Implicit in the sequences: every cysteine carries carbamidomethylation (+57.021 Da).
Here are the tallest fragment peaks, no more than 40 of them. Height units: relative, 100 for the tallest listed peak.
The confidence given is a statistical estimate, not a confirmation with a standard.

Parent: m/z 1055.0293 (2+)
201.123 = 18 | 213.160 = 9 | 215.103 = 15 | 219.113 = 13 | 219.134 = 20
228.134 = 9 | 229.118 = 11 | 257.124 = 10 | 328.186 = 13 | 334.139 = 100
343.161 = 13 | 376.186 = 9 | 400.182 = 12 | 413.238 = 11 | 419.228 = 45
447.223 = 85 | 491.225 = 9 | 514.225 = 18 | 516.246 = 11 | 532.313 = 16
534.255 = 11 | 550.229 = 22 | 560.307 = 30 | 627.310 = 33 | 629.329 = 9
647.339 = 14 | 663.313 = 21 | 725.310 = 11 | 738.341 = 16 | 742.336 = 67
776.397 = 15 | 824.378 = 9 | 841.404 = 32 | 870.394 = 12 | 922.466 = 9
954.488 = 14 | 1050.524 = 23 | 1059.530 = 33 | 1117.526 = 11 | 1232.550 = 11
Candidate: AFDIISFQQPSSQNIDVLS, probability 0.90
Elemental formula: C94H145N23O32; Theoretical neutral mass: 2108.0426 Da; Matched intensity: 69%; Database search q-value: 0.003; Protein: VWFA domain-containing protein (PLOB_00000062, A0ABN8MNT5); Location: 632-650; Species: Porites lobata; Termini: one end was not made by the enzyme
Fragment matches:
- 219.134: y2
- 1059.530: y10
- 219.113: b2
- 334.139: b3
- 447.223: b4
- 560.307: b5
- 647.339: b6
- 922.466: b8
- 1050.524: b9
- 201.123: y2-H2O
- 629.329: b6-H2O
- 776.397: b7-H2O
- 419.228: a4
- 532.313: a5
- 213.160: int(VL)
- 215.103: int(DV)
- 228.134: int(NI)
- 229.118: int(DI)
- 257.124: int(QQ)
- 328.186: int(IDV)
- 343.161: int(NID)
- 376.186: int(FDI)
- 400.182: int(QPSS)
- 491.225: int(SFQQ)
- 514.225: int(PSSQN)
- 627.310: int(PSSQNI)

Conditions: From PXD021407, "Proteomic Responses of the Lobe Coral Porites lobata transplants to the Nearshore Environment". Sampled organism(s): Porites lobata. The sample: material: coral fragment; extract: host S9 post-mitochondrial protein fraction, tryptic digest. Peptides were generated by digestion with trypsin. Spectra were acquired by HCD fragmentation; the instrument was Q Exactive.